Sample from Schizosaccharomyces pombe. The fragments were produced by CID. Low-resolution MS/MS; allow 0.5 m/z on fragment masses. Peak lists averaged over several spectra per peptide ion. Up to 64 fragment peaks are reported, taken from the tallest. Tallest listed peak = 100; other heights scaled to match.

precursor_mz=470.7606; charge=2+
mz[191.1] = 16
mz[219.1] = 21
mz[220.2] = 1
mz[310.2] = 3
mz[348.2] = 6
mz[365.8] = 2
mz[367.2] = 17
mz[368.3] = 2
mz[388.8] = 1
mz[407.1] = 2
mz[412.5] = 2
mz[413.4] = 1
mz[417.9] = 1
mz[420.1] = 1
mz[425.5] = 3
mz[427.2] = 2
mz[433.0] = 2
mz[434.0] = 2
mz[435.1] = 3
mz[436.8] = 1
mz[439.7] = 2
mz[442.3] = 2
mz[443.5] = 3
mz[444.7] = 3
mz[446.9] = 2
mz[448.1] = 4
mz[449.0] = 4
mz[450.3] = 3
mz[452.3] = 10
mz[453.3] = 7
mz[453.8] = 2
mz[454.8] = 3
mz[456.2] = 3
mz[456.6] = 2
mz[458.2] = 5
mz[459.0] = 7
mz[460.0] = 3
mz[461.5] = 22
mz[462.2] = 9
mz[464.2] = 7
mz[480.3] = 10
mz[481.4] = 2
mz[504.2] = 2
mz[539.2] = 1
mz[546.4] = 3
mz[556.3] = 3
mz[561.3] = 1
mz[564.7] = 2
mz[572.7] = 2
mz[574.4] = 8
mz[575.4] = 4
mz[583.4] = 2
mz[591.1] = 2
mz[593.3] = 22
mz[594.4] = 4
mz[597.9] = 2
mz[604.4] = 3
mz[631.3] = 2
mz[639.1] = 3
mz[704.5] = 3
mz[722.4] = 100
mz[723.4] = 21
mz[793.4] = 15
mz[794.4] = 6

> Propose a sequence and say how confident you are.
FAELLGYK
Match confidence: 99%
Other possibilities: nothing close

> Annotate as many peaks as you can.
191.1  a2
219.1  b2
310.2  y2
348.2  b3
367.2  y3
368.3  y3 isotope
480.3  y4
481.4  y4 isotope
556.3  b5-H2O
574.4  b5
593.3  y5
594.4  y5 isotope
631.3  b6
722.4  y6
723.4  y6 isotope
793.4  y7
794.4  b7

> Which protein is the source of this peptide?
Protein transport protein sec31 (sec31, O13637), residues 469 to 476.